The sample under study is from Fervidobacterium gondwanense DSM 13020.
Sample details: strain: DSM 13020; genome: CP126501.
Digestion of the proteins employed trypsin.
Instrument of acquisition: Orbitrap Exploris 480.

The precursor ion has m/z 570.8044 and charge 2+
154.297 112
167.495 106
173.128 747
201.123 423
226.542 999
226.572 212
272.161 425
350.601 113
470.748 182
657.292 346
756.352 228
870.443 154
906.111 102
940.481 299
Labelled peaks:
ion	m/z
y7	657.292
y8	756.352
y10	940.481
y10^2+	470.748
b2	201.123
b3	272.161
a2	173.128
Candidate peptides:
1. TVALVGHN(+0.98)GSGK (0.80)
Observed mass: 1139.594 Da